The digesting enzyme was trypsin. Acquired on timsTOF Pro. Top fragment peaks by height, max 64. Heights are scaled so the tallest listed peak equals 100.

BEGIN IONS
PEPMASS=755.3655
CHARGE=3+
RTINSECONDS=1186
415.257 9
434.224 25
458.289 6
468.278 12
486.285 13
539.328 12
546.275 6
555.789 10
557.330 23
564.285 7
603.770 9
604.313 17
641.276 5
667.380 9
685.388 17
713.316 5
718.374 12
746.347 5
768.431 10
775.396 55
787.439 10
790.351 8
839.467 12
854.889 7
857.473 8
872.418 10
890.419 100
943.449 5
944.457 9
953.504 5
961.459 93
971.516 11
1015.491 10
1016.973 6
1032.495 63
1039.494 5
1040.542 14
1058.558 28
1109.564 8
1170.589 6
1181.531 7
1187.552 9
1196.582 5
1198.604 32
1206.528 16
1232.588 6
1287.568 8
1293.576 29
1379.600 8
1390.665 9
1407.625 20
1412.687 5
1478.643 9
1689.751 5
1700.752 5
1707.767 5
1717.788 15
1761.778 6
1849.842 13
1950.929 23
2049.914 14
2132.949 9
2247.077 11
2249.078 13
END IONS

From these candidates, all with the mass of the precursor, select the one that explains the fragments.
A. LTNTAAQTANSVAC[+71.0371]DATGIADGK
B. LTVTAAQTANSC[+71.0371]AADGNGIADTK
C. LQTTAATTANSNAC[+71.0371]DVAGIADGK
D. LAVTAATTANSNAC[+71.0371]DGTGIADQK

B
b and y ions matched in the spectrum: 2 for A, 24 for B, 2 for C and 0 for D.

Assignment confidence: 0.90
What each peak is: 415.257 b_4, 434.224 y_4, 468.278 b_5-H2O, 486.285 b_5, 539.328 b_6-H2O, 557.330 b_6, 603.770 y_12^2, 667.380 b_7-H2O, 685.388 b_7, 718.374 y_7, 768.431 b_8-H2O, 775.396 y_8, 790.351 y_16^2, 839.467 b_9-H2O, 857.473 b_9, 872.418 y_9-H2O, 890.419 y_9, 943.449 y_10-H2O, 953.504 b_10-H2O, 961.459 y_10, 971.516 b_10, 1016.973 y_21-NH3^2, 1032.495 y_11, 1040.542 b_11-H2O, 1058.558 b_11, 1206.528 y_12, 1232.588 b_12, 1293.576 y_13, 1407.625 y_14, 1478.643 y_15, 1689.751 y_17-H2O, 1700.752 b_18-NH3, 1707.767 y_17, 1717.788 b_18, 1761.778 y_18-NH3, 1849.842 y_19, 2049.914 y_21, 2132.949 y_22-H2O